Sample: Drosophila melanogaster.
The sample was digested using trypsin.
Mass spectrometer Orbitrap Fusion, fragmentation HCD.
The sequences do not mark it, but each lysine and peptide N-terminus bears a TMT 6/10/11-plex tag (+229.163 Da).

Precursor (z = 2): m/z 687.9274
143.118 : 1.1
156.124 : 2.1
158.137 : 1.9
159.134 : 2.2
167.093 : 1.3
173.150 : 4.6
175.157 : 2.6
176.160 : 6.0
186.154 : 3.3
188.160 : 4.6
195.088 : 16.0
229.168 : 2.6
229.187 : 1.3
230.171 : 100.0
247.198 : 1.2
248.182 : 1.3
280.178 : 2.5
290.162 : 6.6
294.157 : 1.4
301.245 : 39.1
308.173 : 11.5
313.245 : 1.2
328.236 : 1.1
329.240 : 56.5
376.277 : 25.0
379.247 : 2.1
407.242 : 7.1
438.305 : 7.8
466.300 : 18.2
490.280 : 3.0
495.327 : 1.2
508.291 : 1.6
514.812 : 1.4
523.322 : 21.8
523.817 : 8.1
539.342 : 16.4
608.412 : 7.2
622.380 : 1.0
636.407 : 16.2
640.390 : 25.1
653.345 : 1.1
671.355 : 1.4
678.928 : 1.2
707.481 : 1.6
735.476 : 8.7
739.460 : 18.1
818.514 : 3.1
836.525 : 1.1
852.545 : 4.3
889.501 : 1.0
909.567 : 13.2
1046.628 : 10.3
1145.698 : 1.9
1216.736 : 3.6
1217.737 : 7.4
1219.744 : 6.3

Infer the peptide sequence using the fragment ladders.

Neutral mass 1373.840 Da (precursor m/z 687.9274, 2+).

Start at 19.018 (water plus a proton) and follow the y series from the C-terminus:
y1 376.277: +357.259 = K(+229.16)
y2 539.342: +163.065 = Y
y3 640.390: +101.048 = T
y4 739.460: +99.070 = V
y5 852.545: +113.085 = L/I
y6 909.567: +57.022 = G
y7 1046.628: +137.061 = H
Delta (MH+ - last y): 328.22 = V with the terminal +229.16

b series | from N-terminus | start H+ (1.007):
b1 329.240: +328.233 = V with the terminal +229.16
b2 466.300: +137.060 = H
b3 523.322: +57.022 = G
b4 636.407: +113.085 = L/I
b5 735.476: +99.069 = V
b6 836.525: +101.049 = T
End of the b ladder to MH+ - H2O: 520.31 = a gap (could be K(+229.16) + Y, in either order)

So the match is VHGIVTYK, and its mass works out to 1373.844 Da. Caveat: nothing in these steps tells L from I.

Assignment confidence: 0.99
What each peak is: int(HG-CO) (167.093); int(HG) (195.088); whole tag (230.171); a1 (301.245); int(HGI) (308.173); b1 (329.240); y1 (376.277); int(HGIV) (407.242); a2 (438.305); b2 (466.300); a3 (495.327); y7-H2O^2+ (514.812); b3 (523.322); y7^2+ (523.817); y2 (539.342); a4 (608.412); y3-H2O (622.380); b4 (636.407); y3 (640.390); p-H2O^2+ (678.928); a5 (707.481); b5 (735.476); y4 (739.460); b6-H2O (818.514); b6 (836.525); y5 (852.545); y6 (909.567); y7 (1046.628)